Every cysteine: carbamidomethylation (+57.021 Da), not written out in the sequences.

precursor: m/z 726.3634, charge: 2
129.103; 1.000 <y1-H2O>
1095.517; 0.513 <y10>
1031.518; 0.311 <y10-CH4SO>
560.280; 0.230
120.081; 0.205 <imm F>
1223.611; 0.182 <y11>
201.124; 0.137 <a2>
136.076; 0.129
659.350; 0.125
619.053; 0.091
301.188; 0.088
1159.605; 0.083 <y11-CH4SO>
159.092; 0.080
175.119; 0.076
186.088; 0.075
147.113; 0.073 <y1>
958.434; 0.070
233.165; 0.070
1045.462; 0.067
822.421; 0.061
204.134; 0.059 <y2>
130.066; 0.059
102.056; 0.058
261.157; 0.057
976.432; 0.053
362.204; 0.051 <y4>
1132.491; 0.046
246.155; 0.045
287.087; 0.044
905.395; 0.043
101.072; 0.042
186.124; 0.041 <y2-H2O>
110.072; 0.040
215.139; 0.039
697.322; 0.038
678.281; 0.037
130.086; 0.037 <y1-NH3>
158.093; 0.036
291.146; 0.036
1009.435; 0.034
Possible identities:
* DIKPDNFLM[+15.9949]GTGK - 0.90
Modifications: oxidation on M9
Formula: C63H102N16O21S
Theoretical neutral mass: 1450.7126 Da
Error: -0.3 ppm
Matched intensity: 59%
Cleavages seen: 5 of 12
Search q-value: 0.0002

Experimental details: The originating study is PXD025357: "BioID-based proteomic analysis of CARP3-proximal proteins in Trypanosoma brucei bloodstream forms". The sample was obtained from Trypanosoma brucei. Digest: trypsin. Tandem mass spectra were obtained on Q Exactive. Charge deconvolution was applied to those fragments whose charge was readable.